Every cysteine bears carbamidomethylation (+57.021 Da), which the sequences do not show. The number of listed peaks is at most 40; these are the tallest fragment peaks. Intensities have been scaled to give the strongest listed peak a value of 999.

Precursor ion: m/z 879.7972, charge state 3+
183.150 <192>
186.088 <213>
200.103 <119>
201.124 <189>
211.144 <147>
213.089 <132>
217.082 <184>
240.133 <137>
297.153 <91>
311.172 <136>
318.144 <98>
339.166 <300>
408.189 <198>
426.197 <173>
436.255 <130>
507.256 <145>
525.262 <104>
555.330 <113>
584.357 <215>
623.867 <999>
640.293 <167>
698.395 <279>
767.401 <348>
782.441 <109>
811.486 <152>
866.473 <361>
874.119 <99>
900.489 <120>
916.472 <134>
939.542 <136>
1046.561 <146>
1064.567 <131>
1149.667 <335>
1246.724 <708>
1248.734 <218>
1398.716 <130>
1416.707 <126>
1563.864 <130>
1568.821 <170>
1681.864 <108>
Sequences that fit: {"(-17.03)-QVGASVDYLGTPGYPPLQINPAQIR": "90%"}
Modified residues: cyclisation to pyroglutamate on the N-terminus; Molecular formula: C120H185N31O36; Error: +3.8 ppm; Share of listed intensity explained: 65%; Cleavages seen: 11 of 24; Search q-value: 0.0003; Source protein: 3-phosphoshikimate 1-carboxyvinyltransferase (aroA, Q1LQH1); Position in protein: 147-171; Observed mass: 2636.370 Da; Order not shown by the fragments: Q1-A4, Y8-T11, P12-Y14, P16-L17, P21-R25
Assignments: 183.150 = internal PL-CO, 200.103 = internal AQ, 211.144 = internal PL, 240.133 = a3, 297.153 = internal PAQ, 311.172 = a4, 318.144 = internal PGY, 339.166 = b4, 408.189 = b5-H2O, 426.197 = b5, 436.255 = internal PPLQ, 507.256 = b6-H2O, 525.262 = b6, 584.357 = y5, 623.867 = y11++, 640.293 = b7, 698.395 = y6, 782.441 = y14++, 811.486 = y7, 874.119 = prec-NH3+++, 939.542 = y8, 1149.667 = y10, 1246.724 = y11, 1563.864 = y14

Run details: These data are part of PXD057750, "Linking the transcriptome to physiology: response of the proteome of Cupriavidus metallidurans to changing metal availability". The sample was prepared from Cupriavidus metallidurans CH34. Protease for the digest: trypsin. Instrument: Orbitrap Exploris 480, HCD.